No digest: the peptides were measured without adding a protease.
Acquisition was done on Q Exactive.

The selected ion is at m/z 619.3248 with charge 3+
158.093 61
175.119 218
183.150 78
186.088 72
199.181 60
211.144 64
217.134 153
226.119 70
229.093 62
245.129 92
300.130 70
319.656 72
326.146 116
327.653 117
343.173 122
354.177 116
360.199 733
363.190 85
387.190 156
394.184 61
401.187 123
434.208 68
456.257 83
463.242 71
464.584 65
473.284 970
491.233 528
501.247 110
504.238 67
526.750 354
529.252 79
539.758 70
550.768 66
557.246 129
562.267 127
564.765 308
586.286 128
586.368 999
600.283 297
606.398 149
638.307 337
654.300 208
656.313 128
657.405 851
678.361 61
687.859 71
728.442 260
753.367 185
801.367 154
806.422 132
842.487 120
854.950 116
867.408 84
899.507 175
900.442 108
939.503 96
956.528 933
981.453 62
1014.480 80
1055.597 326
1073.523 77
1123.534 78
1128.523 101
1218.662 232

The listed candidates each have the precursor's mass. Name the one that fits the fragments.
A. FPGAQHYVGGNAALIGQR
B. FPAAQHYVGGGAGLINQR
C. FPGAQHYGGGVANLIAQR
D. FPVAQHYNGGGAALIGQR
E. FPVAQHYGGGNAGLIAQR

FPGAQHYVGGNAALIGQR, listed as A.

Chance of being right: 99%
Fragment assignments: 158.09 (y(1)-NH3) | 175.12 (y(1)) | 186.09 (int NA) | 217.13 (a(2)) | 226.12 (int PGA) | 229.09 (int GGN) | 245.13 (b(2)) | 300.13 (int GGNA) | 319.66 (b(6)²⁺) | 343.17 (y(3)-NH3) | 354.18 (int PGAQ) | 360.20 (y(3)) | 394.18 (int GAQH) | 401.19 (b(7)²⁺) | 456.26 (y(4)-NH3) | 473.28 (y(4)) | 491.23 (int PGAQH) | 501.25 (b(5)) | 564.77 (b(11)²⁺) | 586.37 (y(5)) | 600.28 (b(12)²⁺) | 638.31 (b(6)) | 654.30 (int PGAQHY) | 657.41 (y(6)) | 678.36 (y(13)²⁺) | 728.44 (y(7)) | 801.37 (b(7)) | 806.42 (y(16)²⁺) | 842.49 (y(8)) | 854.95 (y(17)²⁺) | 899.51 (y(9)) | 900.44 (b(8)) | 939.50 (y(10)-NH3) | 956.53 (y(10)) | 1014.48 (b(10)) | 1055.60 (y(11)) | 1128.52 (b(11)) | 1218.66 (y(12))